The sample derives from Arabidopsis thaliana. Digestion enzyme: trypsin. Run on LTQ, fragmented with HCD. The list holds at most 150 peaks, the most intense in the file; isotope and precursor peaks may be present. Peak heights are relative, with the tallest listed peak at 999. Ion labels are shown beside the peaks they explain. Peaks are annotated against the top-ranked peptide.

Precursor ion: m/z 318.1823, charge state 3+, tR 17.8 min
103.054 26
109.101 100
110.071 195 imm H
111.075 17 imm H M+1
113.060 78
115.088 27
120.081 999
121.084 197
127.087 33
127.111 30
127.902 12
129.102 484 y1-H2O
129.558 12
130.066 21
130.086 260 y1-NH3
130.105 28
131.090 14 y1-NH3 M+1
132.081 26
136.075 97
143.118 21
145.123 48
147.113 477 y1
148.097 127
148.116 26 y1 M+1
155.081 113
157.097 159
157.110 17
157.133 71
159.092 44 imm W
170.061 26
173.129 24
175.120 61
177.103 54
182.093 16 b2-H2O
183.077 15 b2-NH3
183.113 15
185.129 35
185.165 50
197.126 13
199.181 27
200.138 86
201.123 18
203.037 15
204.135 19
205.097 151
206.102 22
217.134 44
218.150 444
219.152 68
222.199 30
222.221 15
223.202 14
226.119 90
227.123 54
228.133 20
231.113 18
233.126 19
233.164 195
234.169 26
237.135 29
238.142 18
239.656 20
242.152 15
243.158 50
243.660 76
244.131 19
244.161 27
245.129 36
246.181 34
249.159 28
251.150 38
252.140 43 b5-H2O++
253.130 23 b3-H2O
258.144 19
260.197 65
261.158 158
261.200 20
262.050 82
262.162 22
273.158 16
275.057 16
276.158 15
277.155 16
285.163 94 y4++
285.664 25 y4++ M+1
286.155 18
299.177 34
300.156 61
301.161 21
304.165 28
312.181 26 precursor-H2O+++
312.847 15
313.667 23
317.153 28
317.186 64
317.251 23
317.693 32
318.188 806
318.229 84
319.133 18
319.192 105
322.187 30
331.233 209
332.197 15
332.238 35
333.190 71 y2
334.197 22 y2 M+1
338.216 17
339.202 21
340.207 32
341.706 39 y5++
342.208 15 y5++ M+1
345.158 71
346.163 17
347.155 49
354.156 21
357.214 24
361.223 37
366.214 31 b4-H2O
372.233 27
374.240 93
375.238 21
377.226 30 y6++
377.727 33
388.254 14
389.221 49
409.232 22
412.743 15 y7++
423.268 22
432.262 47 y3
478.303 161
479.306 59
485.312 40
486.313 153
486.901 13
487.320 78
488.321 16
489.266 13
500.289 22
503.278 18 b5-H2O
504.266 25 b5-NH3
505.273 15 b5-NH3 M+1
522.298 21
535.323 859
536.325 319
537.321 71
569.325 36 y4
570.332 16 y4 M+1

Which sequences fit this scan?
QAALHVWK
How sure: 99%

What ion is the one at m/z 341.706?
Ion y5++ is the peak at m/z 341.706: the last 5 residues (LHVWK), charge 2+.

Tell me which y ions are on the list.
y1, y2, y3, y4, y5, y6 and y7.

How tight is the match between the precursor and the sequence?
The theoretical m/z is 318.1836, which gives an error of -4.2 ppm.

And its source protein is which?
Protein ILITYHIA (ILA, F4I893), residues 1930 to 1937 (shared; other genes: 4).